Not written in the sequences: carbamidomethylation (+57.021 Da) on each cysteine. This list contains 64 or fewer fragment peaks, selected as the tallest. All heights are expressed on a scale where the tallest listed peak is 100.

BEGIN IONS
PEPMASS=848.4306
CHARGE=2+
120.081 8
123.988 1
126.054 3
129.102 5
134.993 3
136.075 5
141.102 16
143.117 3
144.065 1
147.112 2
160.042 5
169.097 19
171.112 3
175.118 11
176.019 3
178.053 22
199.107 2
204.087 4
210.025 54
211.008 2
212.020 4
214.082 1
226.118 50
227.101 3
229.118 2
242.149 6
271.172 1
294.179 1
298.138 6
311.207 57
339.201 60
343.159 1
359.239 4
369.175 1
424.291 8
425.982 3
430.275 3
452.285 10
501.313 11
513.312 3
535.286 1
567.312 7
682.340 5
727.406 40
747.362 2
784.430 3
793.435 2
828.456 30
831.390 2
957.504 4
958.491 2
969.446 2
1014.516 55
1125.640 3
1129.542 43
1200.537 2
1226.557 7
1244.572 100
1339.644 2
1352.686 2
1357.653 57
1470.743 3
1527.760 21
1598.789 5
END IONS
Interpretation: PAGLIDDGETPEAAALR
Conf.: confident, 99%
Formula: C72H118N20O27
Monoisotopic mass: 1694.8475 Da
Precursor mass error: -0.5 ppm
Share of listed intensity explained: 81%
Bonds covered: 14 of 16
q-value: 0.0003
Protein match: ADP-sugar pyrophosphatase (NUDT5, Q9UKK9)
Protein's organism: Homo sapiens
Measured neutral mass: 1694.847 Da
Residues whose order the peaks leave open: P11-E12, A15-L16
Ion assignments: y1 175.118; y3 359.239; y4 430.275; y5 501.313; y7 727.406; y8 828.456; y9 957.504; y10 1014.516; y11 1129.542; y12 1244.572; y13 1357.653; y14 1470.743; y15 1527.760; y16 1598.789; b2 169.097; b3 226.118; b4 339.201; b5 452.285; b6 567.312; b7 682.340; b10 969.446; y2-NH3 271.172; y12-H2O 1226.557; y13-H2O 1339.644; a2 141.102; a4 311.207; a5 424.291; internal-GL-CO 143.117; internal-GL 171.112; internal-TP 199.107; internal-PE 227.101; internal-ID 229.118; internal-AGL 242.149; internal-PEA 298.138; internal-EAAA 343.159; internal-PEAA 369.175

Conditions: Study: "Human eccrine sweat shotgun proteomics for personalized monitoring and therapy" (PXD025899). Species of origin: Homo sapiens. Experimental condition: material: eccrine sweat; clinical group: healthy. Digestion protease: trypsin. MS instrument: Q Exactive Plus. Where isotope peaks gave a fragment's charge, it was converted to its singly charged m/z.